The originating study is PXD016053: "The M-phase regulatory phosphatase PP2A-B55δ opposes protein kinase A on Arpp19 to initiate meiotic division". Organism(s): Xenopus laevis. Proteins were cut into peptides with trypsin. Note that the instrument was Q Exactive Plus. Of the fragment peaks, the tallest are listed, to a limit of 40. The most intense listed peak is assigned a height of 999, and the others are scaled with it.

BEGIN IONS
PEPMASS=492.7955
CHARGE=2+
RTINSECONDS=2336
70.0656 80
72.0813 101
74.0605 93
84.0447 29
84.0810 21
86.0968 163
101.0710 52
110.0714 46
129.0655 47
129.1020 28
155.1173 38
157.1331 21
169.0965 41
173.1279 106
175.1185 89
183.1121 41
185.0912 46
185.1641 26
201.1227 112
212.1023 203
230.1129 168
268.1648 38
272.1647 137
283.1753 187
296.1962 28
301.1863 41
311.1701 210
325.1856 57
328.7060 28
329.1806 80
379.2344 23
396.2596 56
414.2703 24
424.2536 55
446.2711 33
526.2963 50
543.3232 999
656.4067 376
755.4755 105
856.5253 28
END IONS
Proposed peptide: GATVLPAVTR
Conf.: 99%
Modified residues: none; Formula: C43H77N13O13; Monoisotopic mass: 983.5764 Da; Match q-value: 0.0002; Neutral mass: 983.576 Da
Fragment matches: imm. P (70.0656), imm. V (72.0813), imm. T (74.0605), imm. L/I (86.0968), a2 (101.0710), b2 (129.0655), int. PA (169.0965), int. TV-CO (173.1279), y1 (175.1185), int. TV-H2O (183.1121), int. TV (201.1227), b3-H2O (212.1023), b3 (230.1129), int. PAV (268.1648), y5++ (272.1647), a4 (301.1863), b4-H2O (311.1701), y6++ (328.7060), b4 (329.1806), b5-H2O (424.2536), y4 (446.2711), y5-NH3 (526.2963), y5 (543.3232), y6 (656.4067), y7 (755.4755), y8 (856.5253)